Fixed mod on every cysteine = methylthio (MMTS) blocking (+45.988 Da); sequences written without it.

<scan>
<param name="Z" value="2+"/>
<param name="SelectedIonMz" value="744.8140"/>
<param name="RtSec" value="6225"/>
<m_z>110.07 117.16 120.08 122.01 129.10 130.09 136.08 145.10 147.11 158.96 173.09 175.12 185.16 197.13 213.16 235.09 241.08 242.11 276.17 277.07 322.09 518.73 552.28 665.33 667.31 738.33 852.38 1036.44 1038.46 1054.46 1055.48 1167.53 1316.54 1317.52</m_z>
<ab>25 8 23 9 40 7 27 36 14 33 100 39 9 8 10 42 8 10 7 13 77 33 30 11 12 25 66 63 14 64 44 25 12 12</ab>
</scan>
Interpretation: TACIW[Oxidation]NADEFTR
Chance of being right: 0.75
Fragment annotation:
m/z 173.09: b2
m/z 322.09: b3
m/z 852.38: y7
m/z 1054.46: y8
m/z 1036.44: y8-H2O
m/z 175.12: y1
m/z 145.10: a2
m/z 518.73: y8-H2O++
m/z 552.28: y4
m/z 738.33: y6
m/z 1167.53: y9
m/z 120.08: F immonium
m/z 1316.54: y10
m/z 667.31: y5
m/z 276.17: y2

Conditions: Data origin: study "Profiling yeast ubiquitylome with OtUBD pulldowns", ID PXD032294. The sample was taken from Saccharomyces cerevisiae. Recorded for this sample: material: whole cell lysate, affinity pulldown eluate; medium: YPD; time: mid-exponential phase. Enzyme used for proteolysis: trypsin. The measurements were made on Q Exactive.